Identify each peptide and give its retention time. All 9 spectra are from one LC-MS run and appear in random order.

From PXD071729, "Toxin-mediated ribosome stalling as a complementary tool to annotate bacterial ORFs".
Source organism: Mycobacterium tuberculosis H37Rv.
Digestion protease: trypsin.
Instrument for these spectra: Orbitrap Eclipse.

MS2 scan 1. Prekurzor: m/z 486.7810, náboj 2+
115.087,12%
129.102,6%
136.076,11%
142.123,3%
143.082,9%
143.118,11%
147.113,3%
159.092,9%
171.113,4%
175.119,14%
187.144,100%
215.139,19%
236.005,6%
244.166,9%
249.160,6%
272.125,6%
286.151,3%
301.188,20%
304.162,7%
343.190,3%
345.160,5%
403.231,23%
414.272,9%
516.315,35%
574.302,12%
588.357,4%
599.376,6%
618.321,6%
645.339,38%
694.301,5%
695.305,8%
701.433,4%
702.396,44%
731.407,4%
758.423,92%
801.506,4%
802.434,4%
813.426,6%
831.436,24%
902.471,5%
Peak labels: y1 +K = 147.113; y2 +P = 244.166; y3 +G = 301.188; y4 +I = 414.272; y5 +C[Carbamidomethyl] = 574.302; y6 +A = 645.339; y7 +I = 758.423; b2 +TI = 215.139; y1-18 = 129.102; a2 = 187.144; int(IG-28) = 143.118; int(IG) = 171.113; int(IAC[Carbamidomethyl]) = 345.160
First choice: TIIAC[Carbamidomethyl]IGPK
Probability correct: 99%
Apparently also in the isolation window: AAEWIVER (2+, m/z 487.26): b2 = 143.082; y1 = 175.119; b3 = 272.125; y2 = 304.162; y3 = 403.231; y4 = 516.315; y5 = 702.396; y6 = 831.436; y7 = 902.471
Elution time: 64.2 minutes

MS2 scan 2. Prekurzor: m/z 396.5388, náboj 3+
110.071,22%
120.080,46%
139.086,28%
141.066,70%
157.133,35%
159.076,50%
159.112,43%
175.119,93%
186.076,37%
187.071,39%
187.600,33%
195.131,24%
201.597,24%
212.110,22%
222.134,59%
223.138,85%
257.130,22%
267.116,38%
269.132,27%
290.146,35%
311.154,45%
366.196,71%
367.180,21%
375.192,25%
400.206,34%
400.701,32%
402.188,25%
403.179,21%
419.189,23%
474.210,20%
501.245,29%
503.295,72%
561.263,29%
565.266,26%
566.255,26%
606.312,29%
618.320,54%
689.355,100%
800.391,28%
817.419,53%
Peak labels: y4 = 503.295; y5 +D = 618.320; y6 +A = 689.355; y7 +Q = 817.419; b2 +AD = 187.071; y7-17 = 800.391; y7-18(2+) = 400.206; y7-17(2+) = 400.701; a2 = 159.076
First choice: ADALQADAERK
Probability correct: 99%
Elution time: 29.3 minutes

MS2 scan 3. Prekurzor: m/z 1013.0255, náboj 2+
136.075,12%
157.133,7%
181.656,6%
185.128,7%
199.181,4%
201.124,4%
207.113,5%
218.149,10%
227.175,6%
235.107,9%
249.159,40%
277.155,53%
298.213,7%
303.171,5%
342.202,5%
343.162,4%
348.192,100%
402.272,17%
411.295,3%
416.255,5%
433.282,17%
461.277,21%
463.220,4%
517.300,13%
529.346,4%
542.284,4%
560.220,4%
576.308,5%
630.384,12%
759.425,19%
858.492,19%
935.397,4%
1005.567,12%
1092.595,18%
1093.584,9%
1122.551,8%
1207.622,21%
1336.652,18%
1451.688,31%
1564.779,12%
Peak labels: y2 +AK = 218.149; y4 +AL = 402.272; y5 +D = 517.300; y6 +L = 630.384; y7 +E = 759.425; y8 +V = 858.492; y9 +F = 1005.567; y10 +S = 1092.595; y11 +D = 1207.622; y12 +E = 1336.652; y13 +D = 1451.688; y14 +L = 1564.779; b2 +IY = 277.155; b3 +A = 348.192; b4 +L = 461.277; y2-17 = 201.124; a2 = 249.159; a4 = 433.282; int(AL-28) = 157.133; int(AL) = 185.128; int(LL-28) = 199.181; int(YA-28) = 207.113; int(LL) = 227.175; int(YA) = 235.107; int(ALL) = 298.213; int(LLD) = 342.202; int(SFVE) = 463.220; Y immonium = 136.075
First choice: IYALLDEDSFVELDALAK
Probability correct: 99%
Elution time: 113.2 minutes

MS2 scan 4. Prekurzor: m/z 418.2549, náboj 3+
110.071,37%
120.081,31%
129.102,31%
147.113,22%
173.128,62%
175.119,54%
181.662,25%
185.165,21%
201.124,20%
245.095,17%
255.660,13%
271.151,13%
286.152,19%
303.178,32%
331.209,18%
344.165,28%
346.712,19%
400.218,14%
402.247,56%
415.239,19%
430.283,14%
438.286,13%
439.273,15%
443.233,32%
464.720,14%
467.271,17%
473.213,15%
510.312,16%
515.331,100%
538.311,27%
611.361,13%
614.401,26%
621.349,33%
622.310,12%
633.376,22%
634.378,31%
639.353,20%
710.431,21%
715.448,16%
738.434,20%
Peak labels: y1 +R = 175.119; y2 +Q = 303.178; y3 +V = 402.247; y4 +L = 515.331; y5 +V = 614.401; y6 +T = 715.448; b3 +GRG = 271.151; b5 +PV = 467.271; b6 +A = 538.311; b7 +T = 639.353; b8 +V = 738.434; y2-17 = 286.152; b7-18 = 621.349; a6 = 510.312; a7 = 611.361; a8 = 710.431; int(TV-28) = 173.128; int(TV) = 201.124
First choice: GRGPVATVLVQR
Probability correct: 99%
Elution time: 55.9 minutes

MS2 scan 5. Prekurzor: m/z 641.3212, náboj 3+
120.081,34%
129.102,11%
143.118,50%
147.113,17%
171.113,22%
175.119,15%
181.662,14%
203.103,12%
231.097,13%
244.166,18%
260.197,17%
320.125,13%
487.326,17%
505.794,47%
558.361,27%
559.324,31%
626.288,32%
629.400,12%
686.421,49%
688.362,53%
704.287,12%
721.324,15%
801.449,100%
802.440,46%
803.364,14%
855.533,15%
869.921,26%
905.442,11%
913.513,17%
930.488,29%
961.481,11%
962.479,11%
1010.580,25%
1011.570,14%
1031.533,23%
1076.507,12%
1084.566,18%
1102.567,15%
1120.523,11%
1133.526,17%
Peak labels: y1 +K = 147.113; y2 +I = 260.197; y4 +NI = 487.326; y4(2+) = 244.166; y5 +A = 558.361; y6 +A = 629.400; y7 +G = 686.421; y8 +D = 801.449; y9 +E = 930.488; y10 +T = 1031.533; y11 +A = 1102.567; b2 +AV = 171.113; b7 = 721.324; y1-18 = 129.102; y11-18 = 1084.566; b7-17 = 704.287; b8-17 = 803.364; a2 = 143.118; int(TE-28) = 203.103; int(TE) = 231.097
First choice: AVANYDSVATEDGAANIIK
Probability correct: 99%
Apparently also in the isolation window: FGDC[Carbamidomethyl]LEGDLVR (2+, m/z 640.80): y1 = 175.119; b3 = 320.125; y5 = 559.324; y6 = 688.362; y8 = 961.481; y9 = 1076.507; y10 = 1133.526
Elution time: 76.7 minutes

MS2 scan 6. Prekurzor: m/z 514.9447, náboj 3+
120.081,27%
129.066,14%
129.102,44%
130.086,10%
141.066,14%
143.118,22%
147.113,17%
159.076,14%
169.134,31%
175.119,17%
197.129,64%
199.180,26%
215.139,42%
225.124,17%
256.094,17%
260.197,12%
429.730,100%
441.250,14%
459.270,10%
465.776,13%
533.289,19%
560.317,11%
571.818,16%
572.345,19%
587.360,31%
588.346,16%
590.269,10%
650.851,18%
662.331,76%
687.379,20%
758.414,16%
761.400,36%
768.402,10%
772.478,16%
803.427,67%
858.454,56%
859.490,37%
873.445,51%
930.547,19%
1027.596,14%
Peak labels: y1 +K = 147.113; y2 +I = 260.197; y5 +PMV = 587.360; y7 +GK = 772.478; y9 +AS = 930.547; y9(2+) = 465.776; y10 +P = 1027.596; y11(2+) +D = 571.818; y13(2+) +GT = 650.851; y1-18 = 129.102; y1-17 = 130.086; b2-18 = 225.124; a2 = 215.139; int(PASGK) = 441.250
First choice: ELGTDPASGKPMVIK
Probability correct: 99%
Apparently also in the isolation window: AVPVEQMVR (2+, m/z 514.78): y1 = 175.119; y4 = 533.289; y5 = 662.331; y6 = 761.400; y7 = 858.454
Elution time: 58.3 minutes

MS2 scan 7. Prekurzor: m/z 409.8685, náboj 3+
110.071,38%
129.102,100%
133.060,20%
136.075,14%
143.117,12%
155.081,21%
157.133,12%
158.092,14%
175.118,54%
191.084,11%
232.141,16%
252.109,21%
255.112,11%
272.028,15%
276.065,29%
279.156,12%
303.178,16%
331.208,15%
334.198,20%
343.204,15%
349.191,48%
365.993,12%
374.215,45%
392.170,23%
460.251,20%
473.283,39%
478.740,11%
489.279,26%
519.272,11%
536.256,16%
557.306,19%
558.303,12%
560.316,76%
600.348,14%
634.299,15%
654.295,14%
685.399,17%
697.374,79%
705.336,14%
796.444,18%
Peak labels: y1 +R = 175.118; y4 +NSL = 489.279; y5 +A = 560.316; y6 +H = 697.374; y6(2+) = 349.191; y7 +V = 796.444; y8(2+) +C[Carbamidomethyl] = 478.740; y9(2+) +D = 536.256; y1-17 = 158.092; a2 = 129.102; int(DC[Carbamidomethyl]) = 276.065; H immonium = 110.071
First choice: GVDC[Carbamidomethyl]VHANSLR
Probability correct: 99%
Elution time: 37.0 minutes

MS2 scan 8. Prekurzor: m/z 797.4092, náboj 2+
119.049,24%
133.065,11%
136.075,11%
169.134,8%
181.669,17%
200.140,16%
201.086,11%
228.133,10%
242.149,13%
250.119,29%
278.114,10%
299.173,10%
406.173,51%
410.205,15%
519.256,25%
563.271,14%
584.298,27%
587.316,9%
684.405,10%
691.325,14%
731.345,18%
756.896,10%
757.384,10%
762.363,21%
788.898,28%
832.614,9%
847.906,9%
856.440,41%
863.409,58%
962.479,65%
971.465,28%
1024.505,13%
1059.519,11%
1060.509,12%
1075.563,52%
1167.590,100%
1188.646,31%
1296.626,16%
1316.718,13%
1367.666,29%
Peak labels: y5 = 563.271; y6 +Q = 691.325; y7 +A = 762.363; y8 +T = 863.409; y9 +V = 962.479; y10 +L = 1075.563; y11 +L = 1188.646; b2 +NY = 278.114; b3 +Q = 406.173; b4 +L = 519.256; a2 = 250.119; parent-17(2+) = 788.898; int(AE) = 201.086; int(QL) = 242.149; Y immonium = 136.075
First choice: NYQLLVTAQTDAEK
Probability correct: 99%
Apparently also in the isolation window: QVAEPVDGPWANGVR (2+, m/z 797.90): b2 = 228.133; b3 = 299.173; y8 = 856.440; y9 = 971.465; y11 = 1167.590; y12 = 1296.626; y13 = 1367.666
Elution time: 74.0 minutes

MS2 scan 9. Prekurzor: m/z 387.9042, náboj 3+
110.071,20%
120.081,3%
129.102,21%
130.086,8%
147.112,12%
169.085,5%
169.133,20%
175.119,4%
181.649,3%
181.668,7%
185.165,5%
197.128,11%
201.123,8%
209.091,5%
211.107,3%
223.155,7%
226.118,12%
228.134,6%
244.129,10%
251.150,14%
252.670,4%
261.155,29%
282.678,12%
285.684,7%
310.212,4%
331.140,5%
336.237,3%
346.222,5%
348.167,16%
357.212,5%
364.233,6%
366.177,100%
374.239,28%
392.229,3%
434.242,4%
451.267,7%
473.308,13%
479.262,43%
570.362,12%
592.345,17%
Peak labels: y1 +K = 147.112; y2 +N = 261.155; y3 +L = 374.239; y4 +V = 473.308; y5 +P = 570.362; y5(2+) = 285.684; b3 +DLH = 366.177; b4 +I = 479.262; b5 +I = 592.345; y1-18 = 129.102; y1-17 = 130.086; y2-17 = 244.129; y3-17 = 357.212; b2-18 = 211.107; b3-18 = 348.167; a2 = 201.123; a4 = 451.267; int(PV-28) = 169.133; int(PV) = 197.128; int(LH-28) = 223.155; int(LN) = 228.134; int(LH) = 251.150; int(IPV) = 310.212; int(LHI) = 364.233; H immonium = 110.071
First choice: DLHIIPVLNK
Probability correct: 99%
Elution time: 88.0 minutes